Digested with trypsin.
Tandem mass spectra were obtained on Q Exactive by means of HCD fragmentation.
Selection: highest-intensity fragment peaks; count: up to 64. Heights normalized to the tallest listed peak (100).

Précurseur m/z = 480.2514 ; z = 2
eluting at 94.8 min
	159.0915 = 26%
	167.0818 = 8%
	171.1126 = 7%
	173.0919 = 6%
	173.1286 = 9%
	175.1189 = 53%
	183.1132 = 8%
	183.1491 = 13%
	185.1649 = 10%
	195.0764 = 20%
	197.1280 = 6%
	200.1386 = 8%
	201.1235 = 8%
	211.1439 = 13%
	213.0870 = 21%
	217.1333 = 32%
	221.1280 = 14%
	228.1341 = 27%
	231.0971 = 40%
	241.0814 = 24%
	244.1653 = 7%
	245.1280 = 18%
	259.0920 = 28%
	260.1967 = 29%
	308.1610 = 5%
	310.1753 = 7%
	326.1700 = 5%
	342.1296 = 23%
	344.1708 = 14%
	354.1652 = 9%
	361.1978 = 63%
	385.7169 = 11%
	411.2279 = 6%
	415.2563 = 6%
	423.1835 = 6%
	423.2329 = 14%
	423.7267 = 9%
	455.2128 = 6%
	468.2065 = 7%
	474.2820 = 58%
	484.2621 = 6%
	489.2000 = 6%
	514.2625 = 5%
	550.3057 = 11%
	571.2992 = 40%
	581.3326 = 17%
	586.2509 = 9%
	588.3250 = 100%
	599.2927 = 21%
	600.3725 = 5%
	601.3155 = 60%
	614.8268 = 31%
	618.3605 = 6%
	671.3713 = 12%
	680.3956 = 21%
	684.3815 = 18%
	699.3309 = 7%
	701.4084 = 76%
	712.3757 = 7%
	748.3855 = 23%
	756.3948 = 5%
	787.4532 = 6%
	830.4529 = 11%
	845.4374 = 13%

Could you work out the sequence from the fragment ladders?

A neutral mass of 958.488 Da follows from the precursor at m/z 480.2514 with charge 2+.

With water plus a proton (19.018) as the starting point, the y ladder from the C-terminus reads:
y1 175.1189: +156.1011 = R
y2 361.1978: +186.0789 = W
y3 474.2820: +113.0842 = L/I
y4 588.3250: +114.0430 = N
y5 701.4084: +113.0834 = L/I
y6 830.4529: +129.0445 = E
Gap from the last y ion to MH+: 129.04 = E

The matching sequence is EELNLWR, which has a calculated mass of 958.487 Da. These steps cannot tell L from I.

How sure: very strong, 99%
Ions assigned: 588.3250 = y4; 701.4084 = y5; 361.1978 = y2; 474.2820 = y3; 175.1189 = y1; 571.2992 = y4-17; 231.0971 = a2; 259.0920 = b2; 228.1341 = int LN; 159.0915 = W immonium; 241.0814 = b2-18; 684.3815 = y5-17; 344.1708 = y2-17; 830.4529 = y6; 354.1652 = b3-18; 200.1386 = int LN-28; 468.2065 = b4-18